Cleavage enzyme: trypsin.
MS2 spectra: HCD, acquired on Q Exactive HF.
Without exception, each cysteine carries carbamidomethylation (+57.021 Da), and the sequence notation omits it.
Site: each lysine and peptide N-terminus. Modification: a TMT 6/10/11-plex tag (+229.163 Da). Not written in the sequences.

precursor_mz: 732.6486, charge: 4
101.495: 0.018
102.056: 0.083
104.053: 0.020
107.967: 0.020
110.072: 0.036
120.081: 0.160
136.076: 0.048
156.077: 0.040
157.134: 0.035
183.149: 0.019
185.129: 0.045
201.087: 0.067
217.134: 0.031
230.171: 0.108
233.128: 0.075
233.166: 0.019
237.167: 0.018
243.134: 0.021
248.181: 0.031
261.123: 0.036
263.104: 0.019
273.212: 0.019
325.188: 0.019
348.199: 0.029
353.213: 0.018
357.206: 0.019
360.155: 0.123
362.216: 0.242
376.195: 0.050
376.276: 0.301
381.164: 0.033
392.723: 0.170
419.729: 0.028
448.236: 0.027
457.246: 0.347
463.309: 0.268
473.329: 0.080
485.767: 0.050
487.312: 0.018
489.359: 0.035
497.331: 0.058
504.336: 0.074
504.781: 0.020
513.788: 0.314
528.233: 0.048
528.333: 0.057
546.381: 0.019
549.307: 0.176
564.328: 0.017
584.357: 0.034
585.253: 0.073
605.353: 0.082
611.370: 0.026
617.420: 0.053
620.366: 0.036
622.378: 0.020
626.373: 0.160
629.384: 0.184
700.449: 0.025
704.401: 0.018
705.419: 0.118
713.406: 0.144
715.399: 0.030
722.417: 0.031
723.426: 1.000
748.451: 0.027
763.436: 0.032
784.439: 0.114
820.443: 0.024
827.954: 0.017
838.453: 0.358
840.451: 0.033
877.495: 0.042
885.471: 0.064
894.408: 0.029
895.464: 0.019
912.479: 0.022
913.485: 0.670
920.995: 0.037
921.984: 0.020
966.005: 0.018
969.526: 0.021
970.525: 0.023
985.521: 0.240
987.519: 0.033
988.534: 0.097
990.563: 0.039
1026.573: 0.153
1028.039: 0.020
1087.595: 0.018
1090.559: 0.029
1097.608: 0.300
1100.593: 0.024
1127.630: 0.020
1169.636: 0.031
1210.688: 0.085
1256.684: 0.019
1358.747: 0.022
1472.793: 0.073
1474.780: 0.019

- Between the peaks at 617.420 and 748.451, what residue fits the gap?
  A gap of 131.031 fits methionine (M), residue mass 131.040.

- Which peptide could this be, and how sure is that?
    LGQTPFDVADEGLVEHLEMLQK, very strong

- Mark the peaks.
  376.276: y(1)
629.384: b(4)
120.081: Imm-F
230.171: intact tag
988.534: b(7)
102.056: Imm-E
504.336: y(2)
885.471: y(13)(2+)
528.333: b(3)
617.420: y(3)
877.495: y(5)
920.995: y(14)(2+)
110.072: Imm-H
763.436: y(11)(2+)
1090.559: b(18)(2+)
748.451: y(4)
611.370: b(4)-H2O
970.525: y(15)(2+)
912.479: y(14)-NH3(2+)
104.053: Imm-M
1028.039: y(16)(2+)
1256.684: y(8)
487.312: y(2)-NH3
1087.595: b(8)
564.328: y(7)(2+)
827.954: y(12)(2+)
Likely also present: GPLSEAELALFDPYSK (3+), giving y(2) 463.309, b(3) 497.331, y(3) 626.373, b(5) 713.406, y(4) 723.426, b(6) 784.439, y(5) 838.453, b(7) 913.485, y(6) 985.521, b(8) 1026.573, b(9) 1097.608, y(8) 1169.636, b(10) 1210.688, b(12) 1472.793